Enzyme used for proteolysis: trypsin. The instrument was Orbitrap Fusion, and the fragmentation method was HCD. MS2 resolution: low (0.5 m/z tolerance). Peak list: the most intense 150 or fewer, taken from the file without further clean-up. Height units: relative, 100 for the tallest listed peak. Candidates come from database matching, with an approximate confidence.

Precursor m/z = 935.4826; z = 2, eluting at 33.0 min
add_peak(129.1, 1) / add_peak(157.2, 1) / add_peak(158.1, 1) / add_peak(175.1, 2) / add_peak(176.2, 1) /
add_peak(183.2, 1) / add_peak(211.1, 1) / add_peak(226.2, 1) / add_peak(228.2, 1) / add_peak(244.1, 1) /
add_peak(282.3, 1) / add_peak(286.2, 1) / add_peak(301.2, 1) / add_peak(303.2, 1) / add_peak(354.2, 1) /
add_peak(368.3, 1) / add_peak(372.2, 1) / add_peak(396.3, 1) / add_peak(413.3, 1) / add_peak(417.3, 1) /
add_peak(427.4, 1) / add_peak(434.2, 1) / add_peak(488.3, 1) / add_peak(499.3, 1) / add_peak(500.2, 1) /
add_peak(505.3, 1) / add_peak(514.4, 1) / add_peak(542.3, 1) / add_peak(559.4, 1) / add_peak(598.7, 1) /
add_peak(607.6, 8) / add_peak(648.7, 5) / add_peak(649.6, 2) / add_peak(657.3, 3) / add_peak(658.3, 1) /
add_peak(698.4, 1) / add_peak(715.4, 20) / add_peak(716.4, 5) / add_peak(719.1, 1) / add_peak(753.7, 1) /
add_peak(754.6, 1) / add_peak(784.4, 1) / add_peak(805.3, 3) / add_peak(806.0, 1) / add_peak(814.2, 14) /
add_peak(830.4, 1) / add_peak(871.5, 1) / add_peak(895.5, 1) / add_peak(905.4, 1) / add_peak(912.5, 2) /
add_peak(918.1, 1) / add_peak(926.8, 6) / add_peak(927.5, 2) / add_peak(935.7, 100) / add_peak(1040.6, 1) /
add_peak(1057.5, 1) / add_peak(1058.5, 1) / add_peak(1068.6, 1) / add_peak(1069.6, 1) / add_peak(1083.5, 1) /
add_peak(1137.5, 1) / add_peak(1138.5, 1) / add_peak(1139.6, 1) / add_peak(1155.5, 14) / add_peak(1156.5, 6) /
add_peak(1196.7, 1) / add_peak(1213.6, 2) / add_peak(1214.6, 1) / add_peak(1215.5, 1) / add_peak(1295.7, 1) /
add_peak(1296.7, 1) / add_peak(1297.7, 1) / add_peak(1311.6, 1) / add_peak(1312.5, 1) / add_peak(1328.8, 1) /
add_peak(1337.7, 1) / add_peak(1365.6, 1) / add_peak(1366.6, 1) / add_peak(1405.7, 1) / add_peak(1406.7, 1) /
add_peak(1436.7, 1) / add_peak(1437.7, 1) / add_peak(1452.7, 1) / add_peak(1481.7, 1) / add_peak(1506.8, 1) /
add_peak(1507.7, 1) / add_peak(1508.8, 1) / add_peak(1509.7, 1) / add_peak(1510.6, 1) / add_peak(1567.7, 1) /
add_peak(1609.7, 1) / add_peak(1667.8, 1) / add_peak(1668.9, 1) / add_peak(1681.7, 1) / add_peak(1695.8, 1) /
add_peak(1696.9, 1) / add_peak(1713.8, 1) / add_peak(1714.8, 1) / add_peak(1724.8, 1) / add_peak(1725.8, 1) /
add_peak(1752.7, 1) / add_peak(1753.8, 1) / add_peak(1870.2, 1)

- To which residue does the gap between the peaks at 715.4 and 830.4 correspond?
  Subtraction gives 115.0, which matches the residue mass of aspartate (D) (115.0).

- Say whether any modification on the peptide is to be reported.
  No reportable modification.

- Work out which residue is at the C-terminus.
  That is arginine (R).

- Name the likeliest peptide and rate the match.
  KDQGIDLRNDPLAMQR [0.99]

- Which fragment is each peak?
  715.4 is y6, 1155.5 is b10, 814.2 is y14 2+, 607.6 is y10 2+, 926.8 is precursor-H2O 2+, 1156.5 is b10 isotope, 716.4 is y6 isotope, 805.3 is y14-H2O 2+, 657.3 is b6, 1213.6 is y10, 175.1 is y1, 1214.6 is y10 isotope, 1138.5 is b10-NH3, 698.4 is y6-NH3, 871.5 is y15 2+, 1083.5 is y9-NH3, 658.3 is b6 isotope, 286.2 is y2-NH3, 434.2 is y3, 505.3 is y4, 1695.8 is b15, 830.4 is y7, 1196.7 is y10-NH3, 1139.6 is b10-NH3 isotope, 1696.9 is b15 isotope

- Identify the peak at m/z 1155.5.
  m/z 1155.5 is b10: the first 10 residues (KDQGIDLRND), charge 1+.

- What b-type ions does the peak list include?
  b6, b10 and b15.

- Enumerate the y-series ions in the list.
  y1, y3, y4, y6, y7, y10, y14 and y15.

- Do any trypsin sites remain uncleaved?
  2, located after K1 and R8.